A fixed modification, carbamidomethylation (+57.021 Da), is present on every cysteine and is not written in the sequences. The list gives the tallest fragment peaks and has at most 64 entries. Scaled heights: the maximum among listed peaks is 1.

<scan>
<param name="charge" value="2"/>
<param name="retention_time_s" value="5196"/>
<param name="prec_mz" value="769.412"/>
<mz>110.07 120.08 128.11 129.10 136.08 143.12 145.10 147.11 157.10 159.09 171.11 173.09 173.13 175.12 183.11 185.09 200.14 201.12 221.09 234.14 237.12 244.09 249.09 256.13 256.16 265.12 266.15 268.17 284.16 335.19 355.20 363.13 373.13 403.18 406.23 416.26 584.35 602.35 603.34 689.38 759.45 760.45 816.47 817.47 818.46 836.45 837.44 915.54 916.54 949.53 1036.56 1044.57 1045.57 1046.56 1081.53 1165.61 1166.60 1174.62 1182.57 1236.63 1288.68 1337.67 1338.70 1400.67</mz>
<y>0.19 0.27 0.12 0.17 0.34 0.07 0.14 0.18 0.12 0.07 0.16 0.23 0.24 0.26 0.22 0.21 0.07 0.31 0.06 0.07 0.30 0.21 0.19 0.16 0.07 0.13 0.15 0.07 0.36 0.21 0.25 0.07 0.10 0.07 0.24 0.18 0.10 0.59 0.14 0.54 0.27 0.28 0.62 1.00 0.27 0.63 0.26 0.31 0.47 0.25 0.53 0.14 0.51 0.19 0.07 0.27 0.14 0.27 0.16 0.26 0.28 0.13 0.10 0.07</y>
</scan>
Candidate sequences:
* VTTAESLFSPVATSK	0.99
Modifications: none; Elemental formula: C68H112N16O24; Backbone bonds with an ion: 12 of 14; Residues the ladder does not order: V1-T2, P10-V11
Peak assignments: 120.08 = imm. F; 129.10 = y1-H2O; 147.11 = y1; 173.13 = a2; 183.11 = b2-H2O; 201.12 = b2; 234.14 = y2; 268.17 = int PVA; 284.16 = b3-H2O; 335.19 = y3; 355.20 = b4-H2O; 403.18 = int TTAE; 406.23 = y4; 584.35 = y6-H2O; 602.35 = y6; 689.38 = y7; 836.45 = y8; 949.53 = y9; 1036.56 = y10; 1165.61 = y11; 1236.63 = y12; 1337.67 = y13
Likely also present: M(+15.99)TNEEVGPFVAGLR/2 at m/z 768.38, with 175.12 = y1; 249.09 = b2; 363.13 = b3; 416.26 = y4; 759.45 = y7; 816.47 = y8; 915.54 = y9; 1044.57 = y10

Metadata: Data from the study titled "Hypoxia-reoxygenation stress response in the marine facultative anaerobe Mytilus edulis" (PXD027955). Taxon: Mytilus edulis. Sample conditions: material: digestive gland mitochondria; extract: phosphoprotein enrichment; treatment: normoxic control. Digestion: trypsin. Tandem mass spectra were obtained on Q Exactive.